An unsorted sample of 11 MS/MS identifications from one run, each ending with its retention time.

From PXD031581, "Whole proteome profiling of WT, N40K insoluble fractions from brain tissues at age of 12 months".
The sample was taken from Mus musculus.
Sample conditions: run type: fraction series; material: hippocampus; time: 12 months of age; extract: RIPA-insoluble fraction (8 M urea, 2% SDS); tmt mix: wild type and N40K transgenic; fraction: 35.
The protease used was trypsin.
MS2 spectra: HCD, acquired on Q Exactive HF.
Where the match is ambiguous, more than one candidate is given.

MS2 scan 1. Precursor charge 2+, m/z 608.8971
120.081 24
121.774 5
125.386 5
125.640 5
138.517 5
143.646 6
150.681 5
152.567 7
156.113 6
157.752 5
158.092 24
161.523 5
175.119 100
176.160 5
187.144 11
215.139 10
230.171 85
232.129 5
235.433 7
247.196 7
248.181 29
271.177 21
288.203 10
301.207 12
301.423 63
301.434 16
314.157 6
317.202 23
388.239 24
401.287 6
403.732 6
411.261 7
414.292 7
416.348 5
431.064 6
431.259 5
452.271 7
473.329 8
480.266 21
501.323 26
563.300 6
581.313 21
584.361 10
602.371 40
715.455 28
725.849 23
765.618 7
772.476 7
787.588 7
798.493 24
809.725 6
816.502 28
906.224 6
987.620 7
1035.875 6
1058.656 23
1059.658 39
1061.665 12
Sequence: (tmt)-ASLTLTLLR (very high)
Fragment ions: 175.12 [y_1 +R] | 288.20 [y_2 +L] | 401.29 [y_3 +L] | 301.21 [b_1 +(tmt)-A] | 388.24 [b_2 +S] | 501.32 [b_3 +L] | 602.37 [b_4 +T] | 715.46 [b_5 +L] | 816.50 [b_6 +T] | 158.09 [y_1-NH3] | 271.18 [y_2-NH3] | 584.36 [b_4-H2O] | 798.49 [b_6-H2O] | 473.33 [a_3] | 230.17 [whole tag]
Retention time: 81.4 min

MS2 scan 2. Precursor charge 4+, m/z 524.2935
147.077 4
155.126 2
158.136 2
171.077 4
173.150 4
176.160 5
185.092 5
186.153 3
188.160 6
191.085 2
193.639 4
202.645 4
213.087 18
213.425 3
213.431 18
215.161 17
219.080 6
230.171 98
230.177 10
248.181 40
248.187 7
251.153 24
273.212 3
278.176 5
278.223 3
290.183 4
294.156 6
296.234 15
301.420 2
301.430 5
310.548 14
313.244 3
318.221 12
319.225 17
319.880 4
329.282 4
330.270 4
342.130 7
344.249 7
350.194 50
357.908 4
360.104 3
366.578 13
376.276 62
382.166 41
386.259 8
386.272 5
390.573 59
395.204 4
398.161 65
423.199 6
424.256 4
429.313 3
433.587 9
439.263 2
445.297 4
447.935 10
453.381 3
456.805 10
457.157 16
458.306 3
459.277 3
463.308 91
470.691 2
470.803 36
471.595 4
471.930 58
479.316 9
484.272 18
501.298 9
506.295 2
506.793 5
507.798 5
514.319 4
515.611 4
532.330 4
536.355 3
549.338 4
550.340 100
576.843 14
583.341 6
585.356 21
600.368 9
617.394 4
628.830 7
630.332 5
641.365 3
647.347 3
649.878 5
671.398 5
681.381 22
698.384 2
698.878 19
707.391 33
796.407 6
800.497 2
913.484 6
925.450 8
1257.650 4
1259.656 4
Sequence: (tmt)-RDVK(tmt)PDEDMSSK(tmt) (very high)
Fragment ions: 376.28 [y_1 +K(tmt)] | 463.31 [y_2 +S] | 550.34 [y_3 +S] | 681.38 [y_4 +M] | 796.41 [y_5 +D] | 925.45 [y_6 +E] | 386.27 [b_1 +(tmt)-R] | 193.64 [b_1++] | 501.30 [b_2 +D] | 251.15 [b_2++] | 600.37 [b_3 +V] | 479.32 [b_4++ +K(tmt)] | 319.88 [b_4+++] | 585.36 [b_6++ +PD] | 390.57 [b_6+++] | 649.88 [b_7++ +E] | 433.59 [b_7+++] | 707.39 [b_8++ +D] | 471.93 [b_8+++] | 515.61 [b_9+++ +M] | 445.30 [y_2-H2O] | 532.33 [y_3-H2O] | 484.27 [b_2-NH3] | 583.34 [b_3-NH3] | 470.80 [b_4-NH3++] | 576.84 [b_6-NH3++] | 641.37 [b_7-NH3++] | 698.38 [b_8-H2O++] | 698.88 [b_8-NH3++] | 185.09 [int(PD-CO)] | 191.09 [int(MS-CO)] | 213.09 [int(PD)] | 219.08 [int(MS)] | 342.13 [int(PDE)] | 360.10 [int(DED)] | 457.16 [int(PDED)] | 230.17 [whole tag]
Retention time: 27.2 min

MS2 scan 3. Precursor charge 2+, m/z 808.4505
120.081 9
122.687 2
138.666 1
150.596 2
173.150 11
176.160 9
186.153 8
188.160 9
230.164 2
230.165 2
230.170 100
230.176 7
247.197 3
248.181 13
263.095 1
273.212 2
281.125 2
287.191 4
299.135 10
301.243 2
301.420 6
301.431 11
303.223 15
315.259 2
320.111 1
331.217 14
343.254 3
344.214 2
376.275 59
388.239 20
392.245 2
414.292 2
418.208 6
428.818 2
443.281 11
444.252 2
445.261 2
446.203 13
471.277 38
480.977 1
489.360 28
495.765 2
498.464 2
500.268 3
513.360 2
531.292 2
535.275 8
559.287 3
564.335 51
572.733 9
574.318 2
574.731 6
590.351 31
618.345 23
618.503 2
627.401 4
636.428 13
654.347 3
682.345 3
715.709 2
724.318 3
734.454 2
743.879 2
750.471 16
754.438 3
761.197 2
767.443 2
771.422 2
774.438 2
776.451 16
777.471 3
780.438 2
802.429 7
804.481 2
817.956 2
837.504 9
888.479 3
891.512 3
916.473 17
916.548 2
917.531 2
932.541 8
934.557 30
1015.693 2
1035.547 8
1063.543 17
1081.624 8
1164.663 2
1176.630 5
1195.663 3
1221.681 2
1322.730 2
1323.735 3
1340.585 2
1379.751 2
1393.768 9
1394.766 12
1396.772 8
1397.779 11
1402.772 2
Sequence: (tmt)-TGM(ox)FPSNFIK(tmt) (very high)
Fragment ions: 376.28 [y_1 +K(tmt)] | 489.36 [y_2 +I] | 636.43 [y_3 +F] | 750.47 [y_4 +N] | 837.50 [y_5 +S] | 934.56 [y_6 +P] | 1081.62 [y_7 +F] | 331.22 [b_1 +(tmt)-T] | 388.24 [b_2 +G] | 535.28 [b_3 +M(ox)] | 682.35 [b_4 +F] | 916.55 [y_6-H2O] | 917.53 [y_6-NH3] | 1164.66 [y_8-CH4SO] | 1221.68 [y_9-CH4SO] | 471.28 [b_3-CH4SO] | 618.35 [b_4-CH4SO] | 802.43 [b_6-CH4SO] | 916.47 [b_7-CH4SO] | 1063.54 [b_8-CH4SO] | 1176.63 [b_9-CH4SO] | 303.22 [a_1] | 654.35 [a_4] | 776.45 [precursor-CH4SO++] | 281.13 [int(PSN-H2O)] | 299.14 [int(PSN)] | 446.20 [int(FPSN)] | 559.29 [int(PSNFI)] | 120.08 [imm. F] | 230.17 [whole tag]
Retention time: 68.1 min

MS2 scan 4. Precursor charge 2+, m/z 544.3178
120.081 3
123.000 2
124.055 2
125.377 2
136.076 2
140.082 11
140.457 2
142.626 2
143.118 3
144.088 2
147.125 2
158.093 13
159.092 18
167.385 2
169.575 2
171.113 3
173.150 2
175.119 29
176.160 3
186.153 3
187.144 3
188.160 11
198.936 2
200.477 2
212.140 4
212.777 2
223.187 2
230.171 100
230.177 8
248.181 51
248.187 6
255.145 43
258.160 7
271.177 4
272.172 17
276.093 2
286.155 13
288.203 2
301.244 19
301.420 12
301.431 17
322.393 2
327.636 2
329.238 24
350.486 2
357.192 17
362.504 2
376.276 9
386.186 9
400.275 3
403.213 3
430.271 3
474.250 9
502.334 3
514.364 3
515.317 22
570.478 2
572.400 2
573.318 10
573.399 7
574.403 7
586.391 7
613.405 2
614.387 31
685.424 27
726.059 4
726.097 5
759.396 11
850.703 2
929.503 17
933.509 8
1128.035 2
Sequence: (tmt)-VWVAMPR (very high)
Fragment ions: 175.12 [y_1 +R] | 272.17 [y_2 +P] | 403.21 [y_3 +M] | 474.25 [y_4 +A] | 573.32 [y_5 +V] | 759.40 [y_6 +W] | 329.24 [b_1 +(tmt)-V] | 515.32 [b_2 +W] | 614.39 [b_3 +V] | 685.42 [b_4 +A] | 158.09 [y_1-NH3] | 255.15 [y_2-NH3] | 386.19 [y_3-NH3] | 301.24 [a_1] | 586.39 [a_3] | 143.12 [int(VA-CO)] | 171.11 [int(VA)] | 258.16 [int(WV-CO)] | 286.16 [int(WV)] | 357.19 [int(WVA)] | 159.09 [imm. W] | 230.17 [whole tag]
Retention time: 56.9 min

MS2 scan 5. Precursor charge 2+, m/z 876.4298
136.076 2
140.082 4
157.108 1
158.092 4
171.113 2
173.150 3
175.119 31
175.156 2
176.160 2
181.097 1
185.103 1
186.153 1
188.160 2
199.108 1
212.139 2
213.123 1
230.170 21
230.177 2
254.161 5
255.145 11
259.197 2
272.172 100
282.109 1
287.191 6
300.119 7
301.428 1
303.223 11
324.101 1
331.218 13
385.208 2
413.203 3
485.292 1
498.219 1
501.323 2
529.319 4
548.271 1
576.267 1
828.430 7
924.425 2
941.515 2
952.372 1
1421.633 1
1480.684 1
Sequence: (tmt)-TPTPSDLYC(cam)TDPR (very high)
Fragment ions: 175.12 [y_1 +R] | 272.17 [y_2 +P] | 924.43 [y_7] | 1421.63 [y_12] | 331.22 [b_1 +(tmt)-T] | 529.32 [b_3 +PT] | 828.43 [b_6 +PSD] | 941.52 [b_7 +L] | 1480.68 [b_11] | 157.11 [y_1-H2O] | 158.09 [y_1-NH3] | 254.16 [y_2-H2O] | 255.15 [y_2-NH3] | 303.22 [a_1] | 501.32 [a_3] | 171.11 [int(PT-CO)] | 181.10 [int(PT-H2O)] | 199.11 [int(PT)] | 282.11 [int(PSD-H2O)] | 300.12 [int(PSD)] | 324.10 [int(YC(cam))] | 413.20 [int(PSDL)] | 498.22 [int(PTPSD)] | 576.27 [int(PSDLY)] | 136.08 [imm. Y] | 230.17 [whole tag]
Retention time: 41.7 min

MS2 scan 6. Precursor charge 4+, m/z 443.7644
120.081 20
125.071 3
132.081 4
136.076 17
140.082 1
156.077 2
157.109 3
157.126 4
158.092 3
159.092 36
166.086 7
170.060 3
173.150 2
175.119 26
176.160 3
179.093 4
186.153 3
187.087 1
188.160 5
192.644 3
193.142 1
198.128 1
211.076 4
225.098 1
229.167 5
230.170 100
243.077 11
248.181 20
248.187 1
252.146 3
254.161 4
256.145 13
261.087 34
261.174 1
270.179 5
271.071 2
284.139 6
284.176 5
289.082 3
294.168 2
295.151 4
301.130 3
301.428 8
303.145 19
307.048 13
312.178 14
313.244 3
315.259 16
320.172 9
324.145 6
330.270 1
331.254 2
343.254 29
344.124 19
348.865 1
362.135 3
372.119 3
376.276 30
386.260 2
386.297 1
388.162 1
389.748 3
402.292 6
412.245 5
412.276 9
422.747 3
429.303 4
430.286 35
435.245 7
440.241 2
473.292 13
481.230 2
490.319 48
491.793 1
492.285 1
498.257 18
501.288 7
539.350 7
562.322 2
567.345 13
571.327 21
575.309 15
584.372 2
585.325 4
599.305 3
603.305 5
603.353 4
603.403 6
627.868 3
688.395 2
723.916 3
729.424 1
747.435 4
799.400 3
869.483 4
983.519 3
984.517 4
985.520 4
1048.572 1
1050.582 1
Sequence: (tmt)-ISHYRPWINK(tmt) (very high)
Fragment ions: 376.28 [y_1 +K(tmt)] | 490.32 [y_2 +N] | 603.40 [y_3 +I] | 603.35 [y_7++] | 343.25 [b_1 +(tmt)-I] | 430.29 [b_2 +S] | 567.35 [b_3 +H] | 284.18 [b_3++] | 492.29 [b_6++ +YRP] | 585.33 [b_7++ +W] | 473.29 [y_2-NH3] | 412.28 [b_2-H2O] | 869.48 [b_5-NH3] | 435.25 [b_5-NH3++] | 315.26 [a_1] | 402.29 [a_2] | 539.35 [a_3] | 388.16 [int(SHY)] | 440.24 [int(RPW)] | 603.31 [int(YRPW)] | 136.08 [imm. Y] | 159.09 [imm. W] | 230.17 [whole tag]
Retention time: 43.0 min

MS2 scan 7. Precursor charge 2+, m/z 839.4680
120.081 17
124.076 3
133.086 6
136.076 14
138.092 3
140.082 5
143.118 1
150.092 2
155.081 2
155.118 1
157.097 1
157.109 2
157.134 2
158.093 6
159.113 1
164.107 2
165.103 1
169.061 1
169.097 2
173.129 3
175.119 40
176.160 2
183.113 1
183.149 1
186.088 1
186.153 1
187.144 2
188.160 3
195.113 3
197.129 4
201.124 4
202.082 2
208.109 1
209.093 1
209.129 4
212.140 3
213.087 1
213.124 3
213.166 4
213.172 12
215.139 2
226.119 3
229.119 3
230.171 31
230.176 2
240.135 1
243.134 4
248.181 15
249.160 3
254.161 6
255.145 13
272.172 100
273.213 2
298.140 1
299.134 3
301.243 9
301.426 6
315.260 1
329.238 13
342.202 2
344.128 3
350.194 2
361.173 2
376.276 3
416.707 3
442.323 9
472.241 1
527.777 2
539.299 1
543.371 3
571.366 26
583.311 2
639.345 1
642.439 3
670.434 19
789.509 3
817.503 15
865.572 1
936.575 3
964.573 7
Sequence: (tmt)-VLEVFFVPMDPR (very high)
Fragment ions: 175.12 [y_1 +R] | 272.17 [y_2 +P] | 329.24 [b_1 +(tmt)-V] | 442.32 [b_2 +L] | 571.37 [b_3 +E] | 670.43 [b_4 +V] | 817.50 [b_5 +F] | 964.57 [b_6 +F] | 157.11 [y_1-H2O] | 158.09 [y_1-NH3] | 254.16 [y_2-H2O] | 255.15 [y_2-NH3] | 301.24 [a_1] | 543.37 [a_3] | 642.44 [a_4] | 789.51 [a_5] | 936.58 [a_6] | 197.13 [int(VP)] | 201.12 [int(EV-CO)] | 213.09 [int(DP)] | 215.14 [int(LE-CO)] | 229.12 [int(EV)] | 243.13 [int(LE)] | 342.20 [int(LEV)] | 344.13 [int(PMD)] | 120.08 [imm. F] | 230.17 [whole tag]
Retention time: 92.3 min

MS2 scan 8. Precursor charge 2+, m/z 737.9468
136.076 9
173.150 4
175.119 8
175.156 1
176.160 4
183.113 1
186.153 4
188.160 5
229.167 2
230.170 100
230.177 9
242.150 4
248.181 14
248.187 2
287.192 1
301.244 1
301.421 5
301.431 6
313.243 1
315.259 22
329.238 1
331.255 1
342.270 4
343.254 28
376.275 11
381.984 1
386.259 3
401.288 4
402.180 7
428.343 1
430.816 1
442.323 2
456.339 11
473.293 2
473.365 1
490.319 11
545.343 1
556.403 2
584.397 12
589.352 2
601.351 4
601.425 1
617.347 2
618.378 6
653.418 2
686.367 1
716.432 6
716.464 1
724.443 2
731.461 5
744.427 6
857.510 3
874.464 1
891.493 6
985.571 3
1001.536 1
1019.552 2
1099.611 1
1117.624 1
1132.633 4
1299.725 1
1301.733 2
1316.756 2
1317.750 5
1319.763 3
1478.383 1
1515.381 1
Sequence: (tmt)-ILQC(cam)LQNK(tmt) (very high)
Fragment ions: 376.28 [y_1 +K(tmt)] | 490.32 [y_2 +N] | 618.38 [y_3 +Q] | 731.46 [y_4 +L] | 891.49 [y_5 +C(cam)] | 1019.55 [y_6 +Q] | 1132.63 [y_7 +L] | 343.25 [b_1 +(tmt)-I] | 456.34 [b_2 +L] | 584.40 [b_3 +Q] | 744.43 [b_4 +C(cam)] | 857.51 [b_5 +L] | 985.57 [b_6 +Q] | 1099.61 [b_7 +N] | 473.29 [y_2-NH3] | 601.35 [y_3-NH3] | 874.46 [y_5-NH3] | 315.26 [a_1] | 428.34 [a_2] | 556.40 [a_3] | 716.43 [a_4] | 402.18 [int(LQC(cam))] | 230.17 [whole tag]
Retention time: 61.3 min

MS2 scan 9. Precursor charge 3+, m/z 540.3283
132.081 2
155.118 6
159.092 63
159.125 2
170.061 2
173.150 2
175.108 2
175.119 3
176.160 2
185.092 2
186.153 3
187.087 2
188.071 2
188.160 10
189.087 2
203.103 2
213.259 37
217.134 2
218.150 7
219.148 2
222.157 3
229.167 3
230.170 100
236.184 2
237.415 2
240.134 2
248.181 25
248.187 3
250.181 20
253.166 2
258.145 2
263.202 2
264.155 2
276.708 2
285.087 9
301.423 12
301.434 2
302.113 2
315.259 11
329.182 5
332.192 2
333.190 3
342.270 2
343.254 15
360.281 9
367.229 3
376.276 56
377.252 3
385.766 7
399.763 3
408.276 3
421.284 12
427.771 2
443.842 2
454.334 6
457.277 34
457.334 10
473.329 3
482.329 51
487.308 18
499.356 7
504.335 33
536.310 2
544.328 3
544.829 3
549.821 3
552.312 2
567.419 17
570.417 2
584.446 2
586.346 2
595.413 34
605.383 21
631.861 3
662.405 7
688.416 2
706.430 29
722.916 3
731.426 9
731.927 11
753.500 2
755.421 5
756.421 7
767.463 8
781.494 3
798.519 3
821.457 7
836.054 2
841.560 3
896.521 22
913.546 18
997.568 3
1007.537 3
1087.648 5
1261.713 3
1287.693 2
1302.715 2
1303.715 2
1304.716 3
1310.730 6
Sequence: (tmt)-LRIWDTTQK(tmt) (very high)
Fragment ions: 376.28 [y_1 +K(tmt)] | 504.34 [y_2 +Q] | 605.38 [y_3 +T] | 706.43 [y_4 +T] | 821.46 [y_5 +D] | 1007.54 [y_6 +W] | 343.25 [b_1 +(tmt)-L] | 499.36 [b_2 +R] | 250.18 [b_2++] | 798.52 [b_4 +IW] | 399.76 [b_4++] | 913.55 [b_5 +D] | 457.28 [b_5++] | 487.31 [y_2-NH3] | 688.42 [y_4-H2O] | 482.33 [b_2-NH3] | 595.41 [b_3-NH3] | 781.49 [b_4-NH3] | 896.52 [b_5-NH3] | 997.57 [b_6-NH3] | 315.26 [a_1] | 584.45 [a_3] | 175.11 [int(TT-CO)] | 185.09 [int(TT-H2O)] | 203.10 [int(TT)] | 302.11 [int(WD)] | 159.09 [imm. W] | 230.17 [whole tag]
Retention time: 51.2 min

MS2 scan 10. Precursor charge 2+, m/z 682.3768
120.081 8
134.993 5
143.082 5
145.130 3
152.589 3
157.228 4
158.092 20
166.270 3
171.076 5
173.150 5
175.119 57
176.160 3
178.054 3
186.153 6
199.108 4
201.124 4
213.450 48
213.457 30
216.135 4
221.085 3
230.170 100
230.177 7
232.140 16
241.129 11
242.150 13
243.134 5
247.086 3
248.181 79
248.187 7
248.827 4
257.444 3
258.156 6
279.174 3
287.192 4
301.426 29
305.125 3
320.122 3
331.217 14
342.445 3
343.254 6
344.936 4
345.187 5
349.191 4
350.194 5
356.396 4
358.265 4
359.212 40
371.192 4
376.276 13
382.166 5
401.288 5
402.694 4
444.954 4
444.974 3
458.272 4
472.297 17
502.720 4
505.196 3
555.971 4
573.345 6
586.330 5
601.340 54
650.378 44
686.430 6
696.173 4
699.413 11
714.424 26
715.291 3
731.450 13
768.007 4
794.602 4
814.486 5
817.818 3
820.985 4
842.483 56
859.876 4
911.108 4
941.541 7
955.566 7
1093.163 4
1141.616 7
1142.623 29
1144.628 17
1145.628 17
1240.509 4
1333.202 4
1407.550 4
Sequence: (tmt)-ELELQISM(ox)R (very high)
Fragment ions: 175.12 [y_1 +R] | 359.21 [b_1 +(tmt)-E] | 472.30 [b_2 +L] | 601.34 [b_3 +E] | 714.42 [b_4 +L] | 842.48 [b_5 +Q] | 955.57 [b_6 +I] | 158.09 [y_1-NH3] | 258.16 [y_2-CH4SO] | 305.13 [y_2-NH3] | 345.19 [y_3-CH4SO] | 458.27 [y_4-CH4SO] | 586.33 [y_5-CH4SO] | 699.41 [y_6-CH4SO] | 941.54 [y_8-CH4SO] | 331.22 [a_1] | 573.35 [a_3] | 686.43 [a_4] | 814.49 [a_5] | 650.38 [precursor-CH4SO++] | 371.19 [int(ELQ)] | 230.17 [whole tag]
Retention time: 49.4 min

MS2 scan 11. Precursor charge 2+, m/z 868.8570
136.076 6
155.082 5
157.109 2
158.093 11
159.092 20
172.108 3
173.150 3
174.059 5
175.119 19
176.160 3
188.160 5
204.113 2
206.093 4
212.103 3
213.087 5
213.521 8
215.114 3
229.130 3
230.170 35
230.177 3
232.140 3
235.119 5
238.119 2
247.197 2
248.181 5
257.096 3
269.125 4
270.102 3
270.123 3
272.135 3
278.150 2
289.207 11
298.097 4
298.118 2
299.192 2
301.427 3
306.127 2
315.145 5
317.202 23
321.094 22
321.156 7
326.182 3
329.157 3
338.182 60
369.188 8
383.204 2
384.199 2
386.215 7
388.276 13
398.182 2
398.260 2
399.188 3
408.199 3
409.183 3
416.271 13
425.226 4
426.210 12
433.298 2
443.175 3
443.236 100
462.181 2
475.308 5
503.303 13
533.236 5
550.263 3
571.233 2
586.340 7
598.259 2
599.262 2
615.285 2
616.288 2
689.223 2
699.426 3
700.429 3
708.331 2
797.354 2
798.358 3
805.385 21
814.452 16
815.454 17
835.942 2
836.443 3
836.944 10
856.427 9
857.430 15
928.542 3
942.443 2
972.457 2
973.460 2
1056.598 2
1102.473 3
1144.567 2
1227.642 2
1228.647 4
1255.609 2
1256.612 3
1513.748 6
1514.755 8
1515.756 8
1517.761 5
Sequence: (ac)-MM(ox)WQC(cam)HPSAPDYR (high) or (ac)-M(ox)MWQC(cam)HPSAPDYR (very low)
The doubt is over which residue is modified.
Fragment ions (best match): 175.12 [y_1 +R] | 338.18 [y_2 +Y] | 550.26 [y_4 +PD] | 708.33 [y_6 +SA] | 805.39 [y_7 +P] | 942.44 [y_8 +H] | 1102.47 [y_9 +C(cam)] | 174.06 [b_1 +(ac)-M] | 321.09 [b_2 +M(ox)] | 157.11 [y_1-H2O] | 158.09 [y_1-NH3] | 321.16 [y_2-NH3] | 533.24 [y_4-NH3] | 257.10 [b_2-CH4SO] | 443.18 [b_3-CH4SO] | 571.23 [b_4-CH4SO] | 462.18 [int(M(ox)WQ)] | 136.08 [imm. Y] | 159.09 [imm. W]
Likely interfering peptide: (tmt)-SVSM(ox)LDLQGDGPGGR [z=2] - 232.14 [y_2] | 386.22 [y_4] | 416.27 [b_2] | 443.24 [y_5] | 503.30 [b_3] | 615.29 [y_7] | 856.43 [y_9]
Retention time: 41.8 min